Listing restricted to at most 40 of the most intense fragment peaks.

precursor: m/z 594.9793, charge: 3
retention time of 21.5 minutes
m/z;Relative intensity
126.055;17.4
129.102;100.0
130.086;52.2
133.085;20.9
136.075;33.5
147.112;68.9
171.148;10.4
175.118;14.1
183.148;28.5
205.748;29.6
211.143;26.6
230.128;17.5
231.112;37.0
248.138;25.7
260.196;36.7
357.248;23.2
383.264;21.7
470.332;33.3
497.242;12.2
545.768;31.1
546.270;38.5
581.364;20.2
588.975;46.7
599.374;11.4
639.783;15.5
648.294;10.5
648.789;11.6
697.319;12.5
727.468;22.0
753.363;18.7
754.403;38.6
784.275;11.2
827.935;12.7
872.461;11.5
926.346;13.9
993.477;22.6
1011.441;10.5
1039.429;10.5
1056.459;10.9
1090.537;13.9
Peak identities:
129.102 → y1-H2O+
130.086 → y1-NH3+
147.112 → y1+
183.148 → int. PI-CO
211.143 → int. PI
248.138 → a2+
260.196 → y2+
470.332 → y4+
581.364 → y5-H2O+
588.975 → precursor-H2O+++
599.374 → y5+
648.294 → b12-H2O++
648.789 → b12-NH3++
697.319 → b13-NH3++
727.468 → y6+
753.363 → b14-H2O++
754.403 → y14++
784.275 → b7-NH3+
827.935 → y15++
926.346 → b9-NH3+
1039.429 → b10-NH3+
1056.459 → b10+
Top candidate: QFSSAEEAALKEPIIK and a sodium ion in place of a proton (+21.982 Da), position not fixed by the fragments (low)

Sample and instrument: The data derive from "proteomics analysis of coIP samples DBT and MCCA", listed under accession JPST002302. The sample derives from Mus musculus. Recorded for this sample: genotype: wild type; treatment: anti-MCCA antibody pull-down. Protein digestion was performed with trypsin. Acquisition: HCD on Q Exactive.